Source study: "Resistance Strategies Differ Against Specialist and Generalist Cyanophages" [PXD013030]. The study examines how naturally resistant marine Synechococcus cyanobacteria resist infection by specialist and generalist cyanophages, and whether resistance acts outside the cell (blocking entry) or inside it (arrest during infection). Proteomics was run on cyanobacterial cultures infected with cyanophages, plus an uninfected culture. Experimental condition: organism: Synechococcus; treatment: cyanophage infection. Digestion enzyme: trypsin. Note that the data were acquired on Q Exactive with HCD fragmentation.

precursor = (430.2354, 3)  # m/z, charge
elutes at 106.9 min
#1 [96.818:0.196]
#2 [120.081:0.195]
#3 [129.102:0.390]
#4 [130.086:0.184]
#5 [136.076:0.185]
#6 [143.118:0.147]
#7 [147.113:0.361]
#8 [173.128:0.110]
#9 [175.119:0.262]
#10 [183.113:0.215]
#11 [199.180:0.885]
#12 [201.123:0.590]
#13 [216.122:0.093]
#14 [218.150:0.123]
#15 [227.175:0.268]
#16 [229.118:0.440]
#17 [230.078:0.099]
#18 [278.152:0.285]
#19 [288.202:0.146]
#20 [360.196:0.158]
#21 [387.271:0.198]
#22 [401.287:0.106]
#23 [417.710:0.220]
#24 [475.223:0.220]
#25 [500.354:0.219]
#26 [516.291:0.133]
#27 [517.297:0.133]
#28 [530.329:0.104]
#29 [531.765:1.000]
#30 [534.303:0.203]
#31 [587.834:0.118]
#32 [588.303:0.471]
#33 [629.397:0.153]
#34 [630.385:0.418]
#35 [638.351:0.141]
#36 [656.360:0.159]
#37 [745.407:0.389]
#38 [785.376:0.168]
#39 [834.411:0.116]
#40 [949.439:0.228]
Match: ILLDDGRVEMK, confident
PTMs: none
Elemental formula: C55H97N15O18S
Error: -1.0 ppm
Share of listed intensity explained: 57%
Bonds covered: 7 of 10
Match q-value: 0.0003
Marked peaks:
y9²⁺	531.765
a2	199.180
LD-CO internal	201.123
y10²⁺	588.303
LD internal	229.118
y1-H2O	129.102
y1	147.113
y2	278.152
b2	227.175
y8	949.439
y7²⁺	417.710
y8²⁺	475.223
y1-NH3	130.086
y6²⁺	360.196
y7	834.411